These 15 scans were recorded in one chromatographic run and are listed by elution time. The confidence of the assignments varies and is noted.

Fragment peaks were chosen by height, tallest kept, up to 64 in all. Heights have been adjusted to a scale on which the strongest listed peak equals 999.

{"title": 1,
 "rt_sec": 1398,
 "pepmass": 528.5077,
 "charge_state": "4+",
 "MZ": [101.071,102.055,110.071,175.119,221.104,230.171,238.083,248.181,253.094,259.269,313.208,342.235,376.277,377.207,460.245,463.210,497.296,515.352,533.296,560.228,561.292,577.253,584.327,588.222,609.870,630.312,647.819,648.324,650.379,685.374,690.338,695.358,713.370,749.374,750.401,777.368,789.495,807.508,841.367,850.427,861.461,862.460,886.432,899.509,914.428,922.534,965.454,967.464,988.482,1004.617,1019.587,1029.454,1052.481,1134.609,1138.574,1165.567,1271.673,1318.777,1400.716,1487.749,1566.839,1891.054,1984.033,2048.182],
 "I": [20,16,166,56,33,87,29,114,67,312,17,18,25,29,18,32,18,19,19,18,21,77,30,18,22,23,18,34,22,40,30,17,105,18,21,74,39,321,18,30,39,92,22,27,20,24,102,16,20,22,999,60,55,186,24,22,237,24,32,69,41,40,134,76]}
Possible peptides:
1. (tmt)-M(ox)HN(deam)TQHGLQQLNQC(cam)R (prob. 0.70)
2. (tmt)-M(ox)HNTQ(deam)HGLQQLNQC(cam)R (prob. 0.15)
Annotation (best match):
ion	m/z
Imm-Q	101.071
Imm-H	110.071
y(1)	175.119
cleaved tag	230.171
b(1)	377.207
y(3)	463.210
y(4)-NH3	560.228
y(4)	577.253
y(5)	690.338
b(5)-NH3	841.367
b(7)-CH4SO	988.482
b(7)	1052.481
b(8)	1165.567

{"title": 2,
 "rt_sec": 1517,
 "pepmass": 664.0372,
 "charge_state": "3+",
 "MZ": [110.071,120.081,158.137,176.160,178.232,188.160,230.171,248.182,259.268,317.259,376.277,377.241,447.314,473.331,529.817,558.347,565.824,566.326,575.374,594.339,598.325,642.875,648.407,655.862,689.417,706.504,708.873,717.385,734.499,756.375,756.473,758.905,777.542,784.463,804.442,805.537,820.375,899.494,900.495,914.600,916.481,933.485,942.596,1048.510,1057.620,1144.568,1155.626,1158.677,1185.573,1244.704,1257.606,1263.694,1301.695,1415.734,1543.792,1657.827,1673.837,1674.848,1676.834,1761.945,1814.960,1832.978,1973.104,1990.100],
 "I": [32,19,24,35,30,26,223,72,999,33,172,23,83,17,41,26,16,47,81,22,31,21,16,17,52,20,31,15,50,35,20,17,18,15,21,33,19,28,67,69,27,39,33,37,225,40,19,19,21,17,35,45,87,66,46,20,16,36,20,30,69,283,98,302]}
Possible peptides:
1. (tmt)-FK(tmt)AHDEN(deam)NQAK(tmt) (prob. 0.98)
Modifications: a TMT 6/10/11-plex tag on the N-terminus, a TMT 6/10/11-plex tag on K2, deamidation on N7 and a TMT 6/10/11-plex tag on K11
Theoretical neutral mass: 1989.0888 Da
Bond coverage: 10 of 10
Residues whose order the peaks leave open: none
Annotation:
ion	m/z
Imm-H	110.071
Imm-F	120.081
cleaved tag	230.171
y(1)	376.277
b(1)	377.241
y(2)	447.314
y(3)-NH3	558.347
y(3)	575.374
y(4)	689.417
a(2)	706.504
b(2)	734.499
a(3)	777.542
y(5)	804.442
b(3)	805.537
a(4)	914.600
y(6)	933.485
b(4)	942.596
y(7)	1048.510
b(5)	1057.620
y(8)	1185.573
b(7)	1301.695
b(8)	1415.734
b(9)	1543.792
prec	1990.100

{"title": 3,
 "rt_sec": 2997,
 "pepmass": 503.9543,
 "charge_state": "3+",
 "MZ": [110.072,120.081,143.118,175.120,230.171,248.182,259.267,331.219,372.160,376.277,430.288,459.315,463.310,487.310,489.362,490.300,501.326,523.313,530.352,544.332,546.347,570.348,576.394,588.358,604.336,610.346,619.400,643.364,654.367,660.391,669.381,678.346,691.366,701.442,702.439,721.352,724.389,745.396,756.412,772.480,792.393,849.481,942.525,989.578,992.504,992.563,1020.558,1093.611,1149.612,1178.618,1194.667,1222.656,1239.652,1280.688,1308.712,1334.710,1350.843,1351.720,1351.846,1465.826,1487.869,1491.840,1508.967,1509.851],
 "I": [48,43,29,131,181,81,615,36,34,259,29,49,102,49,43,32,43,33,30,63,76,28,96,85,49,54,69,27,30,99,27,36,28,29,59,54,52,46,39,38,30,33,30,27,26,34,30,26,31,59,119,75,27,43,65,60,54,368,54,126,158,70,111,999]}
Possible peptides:
1. (tmt)-TVASLAPETTIR plus a sodium ion in place of a proton (+21.982 Da), site not determined (prob. 0.40)
Annotation:
ion	m/z
y(1)	175.120
cleaved tag	230.171
b(1)	331.219
b(2)	430.288
y(4)	490.300
b(3)	501.326
b(4)-H2O	570.348
b(4)	588.358
b(5)	701.442
y(6)-NH3	721.352
b(6)	772.480
y(7)-NH3	792.393
y(9)-NH3	992.504
a(8)	992.563
b(8)	1020.558
a(10)	1194.667
b(10)	1222.656
prec	1509.851

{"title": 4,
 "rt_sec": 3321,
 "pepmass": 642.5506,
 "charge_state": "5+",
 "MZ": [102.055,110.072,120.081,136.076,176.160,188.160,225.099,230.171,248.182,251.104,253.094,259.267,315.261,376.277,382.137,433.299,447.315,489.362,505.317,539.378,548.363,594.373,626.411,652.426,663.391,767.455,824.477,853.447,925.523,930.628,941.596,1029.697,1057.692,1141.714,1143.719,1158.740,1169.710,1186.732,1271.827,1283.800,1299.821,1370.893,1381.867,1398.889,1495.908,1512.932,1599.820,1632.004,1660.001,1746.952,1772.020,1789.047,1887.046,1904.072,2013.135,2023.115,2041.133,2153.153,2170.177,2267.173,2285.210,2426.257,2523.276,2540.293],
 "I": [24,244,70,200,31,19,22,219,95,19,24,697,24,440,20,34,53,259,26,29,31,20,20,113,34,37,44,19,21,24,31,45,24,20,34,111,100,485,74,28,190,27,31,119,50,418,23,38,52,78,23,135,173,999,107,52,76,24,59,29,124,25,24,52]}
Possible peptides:
1. (tmt)-RTNK(tmt)VEIVNFEDHENTGN(deam)YLK(tmt) (prob. 0.99)
Modifications: a TMT 6/10/11-plex tag on the N-terminus, a TMT 6/10/11-plex tag on K4, deamidation on N18 and a TMT 6/10/11-plex tag on K21
Theoretical neutral mass: 3207.7133 Da
Bond coverage: 16 of 20
Residues whose order the peaks leave open: R1-V5
Annotation:
ion	m/z
Imm-E	102.055
Imm-H	110.072
Imm-F	120.081
Imm-Y	136.076
int. DH-CO	225.099
cleaved tag	230.171
int. DH	253.094
y(1)	376.277
int. EDH	382.137
y(2)	489.362
y(3)	652.426
y(4)	767.455
y(5)	824.477
y(6)	925.523
b(4)-NH3	941.596
a(5)	1029.697
b(5)	1057.692
a(6)	1158.740
b(6)-NH3	1169.710
b(6)	1186.732
a(7)	1271.827
b(7)	1299.821
a(8)	1370.893
b(8)-NH3	1381.867
b(8)	1398.889
b(9)-NH3	1495.908
b(9)	1512.932
a(10)	1632.004
b(10)	1660.001
b(11)-NH3	1772.020
b(11)	1789.047
b(12)-NH3	1887.046
b(12)	1904.072
a(13)	2013.135
b(13)-H2O	2023.115
b(13)	2041.133
b(14)-NH3	2153.153
b(14)	2170.177
b(15)-NH3	2267.173
b(18)-NH3	2540.293

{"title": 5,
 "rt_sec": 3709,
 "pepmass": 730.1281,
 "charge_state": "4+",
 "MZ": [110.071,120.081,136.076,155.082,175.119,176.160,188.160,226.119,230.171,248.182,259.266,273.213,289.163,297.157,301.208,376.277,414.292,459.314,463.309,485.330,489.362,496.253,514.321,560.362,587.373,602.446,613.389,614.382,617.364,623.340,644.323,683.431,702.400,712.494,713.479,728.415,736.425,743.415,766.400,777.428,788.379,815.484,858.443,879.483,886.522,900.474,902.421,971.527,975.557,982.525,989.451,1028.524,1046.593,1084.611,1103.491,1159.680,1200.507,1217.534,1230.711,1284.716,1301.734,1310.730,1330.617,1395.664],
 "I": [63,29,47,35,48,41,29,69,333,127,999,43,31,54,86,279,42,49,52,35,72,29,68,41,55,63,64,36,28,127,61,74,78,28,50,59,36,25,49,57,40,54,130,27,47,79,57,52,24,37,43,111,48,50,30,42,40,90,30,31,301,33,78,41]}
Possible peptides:
1. (tmt)-AN(deam)NNSGNSNNLLVPGAAQAIDQM(ox)K(tmt) via the M+1 peak (prob. 0.85)
Modifications: a TMT 6/10/11-plex tag on the N-terminus, deamidation on N2, oxidation on M23 and a TMT 6/10/11-plex tag on K24
Theoretical neutral mass: 2915.4813 Da
Bond coverage: 11 of 23
Residues whose order the peaks leave open: N2-N4, S5-G6, L12-A19, D21-M23
Annotation:
ion	m/z
cleaved tag	230.171
a(1)	273.213
b(1)	301.208
y(1)	376.277
y(2)-CH4SO	459.314
y(3)-CH4SO	587.373
b(4)	644.323
y(4)-CH4SO	702.400
y(4)	766.400
b(6)	788.379
y(5)-CH4SO	815.484
y(5)	879.483
y(6)-CH4SO	886.522
b(7)	902.421
b(8)	989.451
b(9)	1103.491
b(10)-NH3	1200.507
b(10)	1217.534
y(11)-CH4SO	1310.730
b(11)	1330.617

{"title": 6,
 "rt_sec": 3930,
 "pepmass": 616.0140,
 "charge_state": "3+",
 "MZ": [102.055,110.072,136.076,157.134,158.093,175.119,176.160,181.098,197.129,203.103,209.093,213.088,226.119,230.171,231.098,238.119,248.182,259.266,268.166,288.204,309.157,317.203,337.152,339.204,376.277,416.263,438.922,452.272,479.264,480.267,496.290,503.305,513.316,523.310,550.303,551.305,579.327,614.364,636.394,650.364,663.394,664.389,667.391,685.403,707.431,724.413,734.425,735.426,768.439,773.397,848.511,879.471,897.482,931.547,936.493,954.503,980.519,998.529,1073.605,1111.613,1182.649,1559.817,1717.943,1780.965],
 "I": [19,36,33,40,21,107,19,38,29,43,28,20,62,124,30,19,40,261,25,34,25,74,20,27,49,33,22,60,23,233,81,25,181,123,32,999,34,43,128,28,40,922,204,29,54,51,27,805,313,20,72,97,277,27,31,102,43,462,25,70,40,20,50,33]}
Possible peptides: unassigned

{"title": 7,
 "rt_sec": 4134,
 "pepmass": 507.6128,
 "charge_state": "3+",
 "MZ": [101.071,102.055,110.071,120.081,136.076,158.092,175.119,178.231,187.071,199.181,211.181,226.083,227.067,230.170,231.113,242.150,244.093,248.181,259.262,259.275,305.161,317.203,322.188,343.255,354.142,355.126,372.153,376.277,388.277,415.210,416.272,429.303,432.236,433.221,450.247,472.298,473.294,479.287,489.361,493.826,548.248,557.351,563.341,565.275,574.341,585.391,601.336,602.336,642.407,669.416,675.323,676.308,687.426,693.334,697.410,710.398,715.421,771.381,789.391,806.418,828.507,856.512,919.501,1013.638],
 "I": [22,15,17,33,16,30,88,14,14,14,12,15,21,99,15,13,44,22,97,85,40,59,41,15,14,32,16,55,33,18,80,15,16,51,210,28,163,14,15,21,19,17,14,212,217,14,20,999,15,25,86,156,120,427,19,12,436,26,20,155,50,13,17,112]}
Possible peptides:
1. (tmt)-SVGELLQN(deam)QFR (prob. 0.99)
Modifications: a TMT 6/10/11-plex tag on the N-terminus and deamidation on N8
Theoretical neutral mass: 1519.8197 Da
Bond coverage: 10 of 10
Residues whose order the peaks leave open: none
Annotation:
ion	m/z
Imm-Q	101.071
Imm-E	102.055
Imm-F	120.081
y(1)-NH3	158.092
y(1)	175.119
int. GE	187.071
cleaved tag	230.170
int. LQ	242.150
int. QN(deam)	244.093
y(2)-NH3	305.161
b(1)	317.203
y(2)	322.188
int. QN(deam)Q	372.153
a(2)	388.277
b(2)	416.272
y(3)-H2O	432.236
y(3)-NH3	433.221
y(3)	450.247
b(3)	473.294
y(4)-NH3	548.248
y(4)	565.275
a(4)	574.341
b(4)	602.336
y(5)-NH3	676.308
a(5)	687.426
y(5)	693.334
b(5)-H2O	697.410
b(5)	715.421
y(6)-NH3	789.391
y(6)	806.418
b(6)	828.507
y(7)	919.501

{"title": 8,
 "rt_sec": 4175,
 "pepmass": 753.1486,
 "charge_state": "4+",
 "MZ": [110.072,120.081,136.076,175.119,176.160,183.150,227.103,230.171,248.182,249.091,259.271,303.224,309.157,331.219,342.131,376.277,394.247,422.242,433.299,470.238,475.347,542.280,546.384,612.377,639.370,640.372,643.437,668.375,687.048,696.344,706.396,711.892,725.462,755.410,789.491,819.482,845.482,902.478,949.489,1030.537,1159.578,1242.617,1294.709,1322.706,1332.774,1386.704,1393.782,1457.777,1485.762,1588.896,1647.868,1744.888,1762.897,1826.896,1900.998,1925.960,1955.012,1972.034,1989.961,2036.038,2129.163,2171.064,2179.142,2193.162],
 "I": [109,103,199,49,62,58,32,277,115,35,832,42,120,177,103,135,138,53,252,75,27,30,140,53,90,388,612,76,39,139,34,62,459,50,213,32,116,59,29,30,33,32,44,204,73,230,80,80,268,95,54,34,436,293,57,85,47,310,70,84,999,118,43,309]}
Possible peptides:
1. (tmt)-TSYN(deam)M(ox)K(tmt)GEVPEDYYTIPLGK(tmt) (prob. 0.95)
Modifications: a TMT 6/10/11-plex tag on the N-terminus, deamidation on N4, oxidation on M5, a TMT 6/10/11-plex tag on K6 and a TMT 6/10/11-plex tag on K20
Theoretical neutral mass: 3008.5661 Da
Bond coverage: 10 of 19
Residues whose order the peaks leave open: S2-N4, M5-E8, P10-D12, Y14-I16
Annotation:
ion	m/z
Imm-Y	136.076
cleaved tag	230.171
a(1)	303.224
b(1)	331.219
int. PED	342.131
y(1)	376.277
y(2)	433.299
y(3)	546.384
y(4)	643.437
b(4)	696.344
b(8)-CH4SO	1322.706
b(8)	1386.704
a(9)	1457.777
b(9)	1485.762
b(11)-CH4SO	1647.868
b(12)-CH4SO	1762.897
b(12)	1826.896
b(13)-CH4SO	1925.960
b(13)	1989.961

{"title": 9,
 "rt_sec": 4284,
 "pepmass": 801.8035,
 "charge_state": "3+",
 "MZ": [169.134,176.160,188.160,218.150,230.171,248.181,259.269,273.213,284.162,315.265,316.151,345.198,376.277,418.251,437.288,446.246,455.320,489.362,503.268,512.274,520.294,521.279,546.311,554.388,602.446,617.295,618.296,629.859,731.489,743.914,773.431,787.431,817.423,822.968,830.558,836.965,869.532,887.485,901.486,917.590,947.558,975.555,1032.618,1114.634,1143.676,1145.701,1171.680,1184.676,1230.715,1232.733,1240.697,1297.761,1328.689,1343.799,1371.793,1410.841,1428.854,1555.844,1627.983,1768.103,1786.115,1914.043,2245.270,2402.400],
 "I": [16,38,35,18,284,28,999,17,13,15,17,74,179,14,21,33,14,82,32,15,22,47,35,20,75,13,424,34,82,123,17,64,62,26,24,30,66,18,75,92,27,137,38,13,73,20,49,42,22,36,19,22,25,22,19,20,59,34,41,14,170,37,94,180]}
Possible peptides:
1. (tmt)-DTGN(deam)K(tmt)PVSLDSVELIK(tmt) (prob. 0.99)
Modifications: a TMT 6/10/11-plex tag on the N-terminus, deamidation on N4, a TMT 6/10/11-plex tag on K5 and a TMT 6/10/11-plex tag on K16
Theoretical neutral mass: 2402.3877 Da
Bond coverage: 14 of 15
Residues whose order the peaks leave open: P6-V7
Annotation:
ion	m/z
cleaved tag	230.171
int. PVS	284.162
int. SLD	316.151
b(1)	345.198
y(1)	376.277
a(2)	418.251
b(2)	446.246
int. K(tmt)P	455.320
y(2)	489.362
b(3)	503.268
int. PVSLD	512.274
int. K(tmt)PV	554.388
y(3)	602.446
b(4)	618.296
b(8)++	629.859
y(4)	731.489
b(10)++	743.914
b(11)++	787.431
y(5)	830.558
b(12)++	836.965
b(13)++	901.486
y(6)	917.590
a(5)	947.558
b(5)	975.555
y(7)	1032.618
a(7)	1143.676
y(8)	1145.701
b(7)	1171.680
y(9)	1232.733
b(8)-H2O	1240.697
a(9)	1343.799
b(9)	1371.793
y(11)-H2O	1410.841
y(11)	1428.854
b(11)-H2O	1555.844
y(12)-H2O	1768.103
y(12)	1786.115

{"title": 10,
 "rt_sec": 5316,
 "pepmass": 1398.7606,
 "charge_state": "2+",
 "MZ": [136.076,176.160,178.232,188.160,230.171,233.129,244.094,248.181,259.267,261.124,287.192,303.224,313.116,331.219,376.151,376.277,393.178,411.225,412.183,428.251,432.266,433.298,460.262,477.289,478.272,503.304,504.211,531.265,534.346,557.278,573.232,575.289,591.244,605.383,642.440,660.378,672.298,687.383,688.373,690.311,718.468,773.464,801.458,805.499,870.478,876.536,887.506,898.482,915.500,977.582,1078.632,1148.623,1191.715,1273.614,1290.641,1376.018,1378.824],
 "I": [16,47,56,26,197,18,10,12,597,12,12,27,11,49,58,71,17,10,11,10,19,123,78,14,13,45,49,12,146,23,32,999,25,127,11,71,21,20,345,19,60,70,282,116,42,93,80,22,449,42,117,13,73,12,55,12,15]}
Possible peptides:
1. (tmt)-TEDILNPYDQSVITTASLATGK(tmt) via the M+1 peak (prob. 0.99)
Modifications: a TMT 6/10/11-plex tag on the N-terminus and a TMT 6/10/11-plex tag on K22
Theoretical neutral mass: 2794.5006 Da
Bond coverage: 17 of 21
Residues whose order the peaks leave open: P7-D9, Q10-V12
Annotation:
ion	m/z
Imm-Y	136.076
cleaved tag	230.171
int. PY-CO	233.129
int. DQ	244.094
int. PY	261.124
a(1)	303.224
b(1)	331.219
int. PYD	376.151
y(1)	376.277
int. QSVI	428.251
a(2)	432.266
y(2)	433.298
b(2)	460.262
int. PYDQ	504.211
y(3)	534.346
b(3)-H2O	557.278
b(3)	575.289
int. PYDQS	591.244
y(4)	605.383
a(4)	660.378
b(4)	688.373
int. PYDQSV	690.311
y(5)	718.468
a(5)	773.464
b(5)	801.458
y(6)	805.499
y(7)	876.536
a(6)	887.506
b(6)-NH3	898.482
b(6)	915.500
y(8)	977.582
y(9)	1078.632
y(10)	1191.715
b(9)-NH3	1273.614
b(9)	1290.641

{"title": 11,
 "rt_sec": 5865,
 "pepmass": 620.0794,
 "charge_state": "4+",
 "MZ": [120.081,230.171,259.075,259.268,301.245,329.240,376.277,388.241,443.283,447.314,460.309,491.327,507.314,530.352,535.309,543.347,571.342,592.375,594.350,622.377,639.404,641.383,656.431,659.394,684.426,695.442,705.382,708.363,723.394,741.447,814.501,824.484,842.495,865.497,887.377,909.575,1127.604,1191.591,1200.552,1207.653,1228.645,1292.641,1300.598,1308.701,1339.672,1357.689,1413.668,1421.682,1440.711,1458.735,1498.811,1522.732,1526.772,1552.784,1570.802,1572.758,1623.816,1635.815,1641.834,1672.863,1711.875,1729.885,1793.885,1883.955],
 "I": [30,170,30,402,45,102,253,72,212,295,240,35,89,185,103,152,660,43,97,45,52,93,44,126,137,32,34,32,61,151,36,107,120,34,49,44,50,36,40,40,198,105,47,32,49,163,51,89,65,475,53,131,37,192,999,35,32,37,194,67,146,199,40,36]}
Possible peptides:
1. (tmt)-VNQIGTLTETFDAIEM(ox)AK(tmt) and a sodium ion in place of a proton (+21.982 Da), position not fixed by the fragments (prob. 0.90)
Annotation:
ion	m/z
Imm-F	120.081
cleaved tag	230.171
a(1)	301.245
b(1)	329.240
y(1)	376.277
b(2)	443.283
y(2)	447.314
y(3)-CH4SO	530.352
a(3)	543.347
b(3)	571.342
y(3)	594.350
a(4)	656.431
y(4)-CH4SO	659.394
b(4)	684.426
y(4)-H2O	705.382
y(4)	723.394
b(5)	741.447
a(6)	814.501
b(6)-H2O	824.484
b(6)	842.495
y(8)	1191.591
y(9)-CH4SO	1228.645
y(9)	1292.641
y(10)-CH4SO	1357.689
y(10)	1421.682
y(11)-CH4SO	1458.735
y(11)	1522.732
b(12)-H2O	1552.784
b(12)	1570.802
b(13)-H2O	1623.816
y(12)	1635.815
b(13)	1641.834
y(13)-CH4SO	1672.863
y(14)-CH4SO	1729.885
y(14)	1793.885
b(15)	1883.955

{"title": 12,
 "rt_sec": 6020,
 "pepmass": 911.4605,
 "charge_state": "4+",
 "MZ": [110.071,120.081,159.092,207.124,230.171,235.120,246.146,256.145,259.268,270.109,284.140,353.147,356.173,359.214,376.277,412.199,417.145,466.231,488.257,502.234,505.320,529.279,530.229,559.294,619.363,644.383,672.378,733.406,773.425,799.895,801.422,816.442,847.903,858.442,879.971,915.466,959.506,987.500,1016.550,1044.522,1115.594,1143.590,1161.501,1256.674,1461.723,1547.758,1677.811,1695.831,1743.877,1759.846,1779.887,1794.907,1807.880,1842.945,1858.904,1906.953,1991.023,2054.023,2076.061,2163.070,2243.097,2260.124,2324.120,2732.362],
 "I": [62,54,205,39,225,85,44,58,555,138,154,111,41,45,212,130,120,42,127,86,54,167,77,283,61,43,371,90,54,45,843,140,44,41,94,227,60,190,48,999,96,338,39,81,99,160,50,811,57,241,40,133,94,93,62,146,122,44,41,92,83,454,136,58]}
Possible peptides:
1. (tmt)-EEALEWGVFPGDMIVPHFEFTVM(ox)NNEK(tmt) via the M+3 peak (prob. 0.75)
2. (tmt)-EEALEWGVFPGDM(ox)IVPHFEFTVMNNEK(tmt) via the M+3 peak (prob. 0.15)
Annotation (best match):
ion	m/z
Imm-H	110.071
Imm-F	120.081
Imm-W	159.092
cleaved tag	230.171
int. PGD	270.109
b(1)	359.214
y(1)	376.277
b(2)	488.257
y(2)	505.320
b(3)	559.294
y(3)	619.363
a(4)	644.383
b(4)	672.378
y(4)	733.406
a(5)	773.425
b(5)	801.422
y(5)-CH4SO	816.442
a(6)	959.506
b(6)	987.500
b(7)	1044.522
a(8)	1115.594
b(8)	1143.590

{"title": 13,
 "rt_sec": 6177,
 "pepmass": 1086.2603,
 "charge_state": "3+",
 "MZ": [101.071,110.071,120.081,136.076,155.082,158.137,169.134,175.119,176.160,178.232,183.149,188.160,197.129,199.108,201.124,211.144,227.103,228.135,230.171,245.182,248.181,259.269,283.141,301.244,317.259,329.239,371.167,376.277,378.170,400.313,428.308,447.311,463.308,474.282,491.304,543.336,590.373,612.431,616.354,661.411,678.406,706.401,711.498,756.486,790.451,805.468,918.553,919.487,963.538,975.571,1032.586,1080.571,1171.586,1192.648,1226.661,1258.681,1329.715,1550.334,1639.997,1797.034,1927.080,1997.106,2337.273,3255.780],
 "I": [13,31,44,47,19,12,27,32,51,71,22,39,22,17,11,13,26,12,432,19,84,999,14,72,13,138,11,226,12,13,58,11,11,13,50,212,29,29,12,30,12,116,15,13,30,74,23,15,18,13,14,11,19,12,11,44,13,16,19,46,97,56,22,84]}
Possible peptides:
1. (tmt)-VVDYVLGSFTK(tmt)EEAPEIEEAVDK(tmt) via the M+2 peak (prob. 0.99)
Modifications: a TMT 6/10/11-plex tag on the N-terminus, a TMT 6/10/11-plex tag on K11 and a TMT 6/10/11-plex tag on K23
Theoretical neutral mass: 3253.7578 Da
Bond coverage: 16 of 22
Residues whose order the peaks leave open: S8-E12, P15-E16, I17-E18
Annotation:
ion	m/z
Imm-F	120.081
Imm-Y	136.076
cleaved tag	230.171
a(1)	301.244
b(1)	329.239
y(1)	376.277
int. VDY	378.170
a(2)	400.313
b(2)	428.308
y(2)-NH3	474.282
y(2)	491.304
b(3)	543.336
y(3)	590.373
int. K(tmt)EE	616.354
y(4)	661.411
a(4)	678.406
b(4)	706.401
y(5)	790.451
b(5)	805.468
b(6)	918.553
b(13)++	963.538
b(7)	975.571
y(7)	1032.586
y(9)	1258.681
y(10)	1329.715
b(12)	1797.034
b(14)	1997.106

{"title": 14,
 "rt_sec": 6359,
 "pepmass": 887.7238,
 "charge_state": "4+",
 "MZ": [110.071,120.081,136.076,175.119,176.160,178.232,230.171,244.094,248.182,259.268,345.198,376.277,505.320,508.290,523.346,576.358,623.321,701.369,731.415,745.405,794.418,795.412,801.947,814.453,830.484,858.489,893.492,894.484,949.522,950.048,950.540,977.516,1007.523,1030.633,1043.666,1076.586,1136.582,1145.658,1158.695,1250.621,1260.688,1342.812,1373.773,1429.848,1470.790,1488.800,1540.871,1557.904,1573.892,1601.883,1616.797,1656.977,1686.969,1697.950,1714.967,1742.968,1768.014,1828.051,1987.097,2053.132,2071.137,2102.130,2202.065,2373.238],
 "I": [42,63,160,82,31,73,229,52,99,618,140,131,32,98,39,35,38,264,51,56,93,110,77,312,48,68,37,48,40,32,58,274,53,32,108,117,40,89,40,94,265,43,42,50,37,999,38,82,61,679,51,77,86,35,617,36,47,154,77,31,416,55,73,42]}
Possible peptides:
1. (tmt)-DQLDLYVVGDVDSN(deam)QVQSAIDK(tmt)YFK(tmt) (prob. 0.85)
2. (tmt)-DQLDLYVVGDVDSNQ(deam)VQSAIDK(tmt)YFK(tmt) (prob. 0.10)
Modifications: a TMT 6/10/11-plex tag on the N-terminus, deamidation on N14, a TMT 6/10/11-plex tag on K22 and a TMT 6/10/11-plex tag on K25
Theoretical neutral mass: 3546.8702 Da
Bond coverage: 17 of 24
Residues whose order the peaks leave open: Q2-D4, G9-V11, N14-Q15, A19-I20, K22-Y23
Annotation (best match):
ion	m/z
Imm-F	120.081
Imm-Y	136.076
cleaved tag	230.171
b(1)	345.198
y(1)	376.277
y(2)	523.346
b(4)	701.369
b(5)	814.453
a(6)	949.522
y(12)++	950.540
b(6)	977.516
y(4)	1043.666
b(7)	1076.586
y(5)	1158.695
y(7)	1342.812
y(8)	1429.848
y(9)-NH3	1540.871
y(9)	1557.904
y(10)	1656.977
y(11)-NH3	1768.014
y(13)	1987.097
y(14)	2102.130
y(17)	2373.238

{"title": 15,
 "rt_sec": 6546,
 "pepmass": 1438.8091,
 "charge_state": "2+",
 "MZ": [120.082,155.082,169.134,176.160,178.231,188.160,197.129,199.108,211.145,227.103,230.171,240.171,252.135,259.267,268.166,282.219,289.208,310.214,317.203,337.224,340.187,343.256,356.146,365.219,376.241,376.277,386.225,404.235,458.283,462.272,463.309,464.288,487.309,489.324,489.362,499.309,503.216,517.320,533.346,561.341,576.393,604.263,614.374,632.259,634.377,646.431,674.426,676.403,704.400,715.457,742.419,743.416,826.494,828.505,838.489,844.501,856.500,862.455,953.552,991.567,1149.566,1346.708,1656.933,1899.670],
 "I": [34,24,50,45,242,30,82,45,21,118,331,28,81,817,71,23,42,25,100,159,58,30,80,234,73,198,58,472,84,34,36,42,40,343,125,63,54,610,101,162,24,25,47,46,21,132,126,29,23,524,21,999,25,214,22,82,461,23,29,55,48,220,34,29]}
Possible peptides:
1. (tmt)-SSLPELPPGLPVIPEEFEPELK(tmt) via the M+1 peak (prob. 0.99)
Modifications: a TMT 6/10/11-plex tag on the N-terminus and a TMT 6/10/11-plex tag on K22
Theoretical neutral mass: 2874.6036 Da
Bond coverage: 13 of 21
Residues whose order the peaks leave open: P8-I13, P14-E16, P19-E20
Annotation:
ion	m/z
Imm-F	120.082
int. PG	155.082
int. PV-CO	169.134
int. PV	197.129
int. PE-CO	199.108
int. LP	211.145
int. PE	227.103
cleaved tag	230.171
int. PPG	252.135
int. PGL	268.166
a(1)	289.208
int. LPV	310.214
b(1)	317.203
int. LPE	340.187
int. PEE	356.146
int. LPPG	365.219
a(2)	376.241
y(1)	376.277
b(2)-H2O	386.225
b(2)	404.235
int. PPGLP	462.272
int. PGLPV	464.288
a(3)	489.324
y(2)	489.362
b(3)-H2O	499.309
int. PEEF	503.216
b(3)	517.320
int. PPGLPV	561.341
b(4)	614.374
int. PEEFE	632.259
y(4)	715.457
b(5)	743.416
y(5)-H2O	826.494
a(6)	828.505
b(6)-H2O	838.489
y(5)	844.501
b(6)	856.500
b(7)	953.552
y(6)	991.567
y(9)	1346.708

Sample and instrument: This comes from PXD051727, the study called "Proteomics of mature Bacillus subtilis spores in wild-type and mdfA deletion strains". The biological material was derived from Bacillus subtilis PY79. Protease used: trypsin. The spectra were recorded on Orbitrap Fusion.